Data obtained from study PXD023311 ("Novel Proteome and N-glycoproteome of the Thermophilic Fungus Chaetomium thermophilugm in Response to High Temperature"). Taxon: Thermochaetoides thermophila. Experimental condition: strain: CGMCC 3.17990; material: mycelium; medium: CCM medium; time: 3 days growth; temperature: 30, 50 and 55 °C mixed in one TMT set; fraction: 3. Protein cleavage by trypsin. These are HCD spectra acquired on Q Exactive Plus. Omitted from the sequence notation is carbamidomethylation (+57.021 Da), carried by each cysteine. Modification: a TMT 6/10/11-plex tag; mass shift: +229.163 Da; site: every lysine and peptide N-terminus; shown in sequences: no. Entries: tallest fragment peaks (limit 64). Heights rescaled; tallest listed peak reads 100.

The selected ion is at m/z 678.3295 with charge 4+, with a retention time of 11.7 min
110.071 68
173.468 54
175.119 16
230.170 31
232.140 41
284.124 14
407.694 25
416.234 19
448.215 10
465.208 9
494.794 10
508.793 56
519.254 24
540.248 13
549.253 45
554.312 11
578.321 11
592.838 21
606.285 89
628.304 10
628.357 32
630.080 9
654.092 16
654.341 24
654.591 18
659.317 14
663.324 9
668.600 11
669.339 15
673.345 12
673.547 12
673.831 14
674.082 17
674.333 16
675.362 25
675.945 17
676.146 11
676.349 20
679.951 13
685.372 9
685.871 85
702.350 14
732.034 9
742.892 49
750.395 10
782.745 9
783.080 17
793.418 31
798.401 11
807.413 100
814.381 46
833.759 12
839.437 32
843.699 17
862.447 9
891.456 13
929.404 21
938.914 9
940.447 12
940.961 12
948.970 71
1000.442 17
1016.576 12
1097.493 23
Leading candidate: ADENKPAAN[Deamidated]NEPADHASASEGR
Est. probability: 75%
Close rivals: ADENKPAANN[Deamidated]EPADHASASEGR, probability 25%
Species: Chaetomium thermophilum
Assigned peaks for the first candidate: imm. H at 110.071; y1+ at 175.119; cleaved tag at 230.170; y2+ at 232.140; internal PAD at 284.124; y8++ at 407.694; b2+ at 416.234; y4+ at 448.215; y9++ at 465.208; b5++ at 508.793; y5+ at 519.254; y11-H2O++ at 540.248; y11++ at 549.253; b7++ at 592.838; y6+ at 606.285; b8++ at 628.357; b4+ at 659.317; precursor-H2O++++ at 673.831; precursor-NH3++++ at 674.082; precursor-NH3++++ M+1 at 674.333; b9++ at 685.871; b16+++ at 702.350; b10++ at 742.892; b11-H2O++ at 798.401; b11++ at 807.413; y8+ at 814.381; b13++ at 891.456; y9+ at 929.404; b14++ at 948.970; y10+ at 1000.442; b5+ at 1016.576; y11+ at 1097.493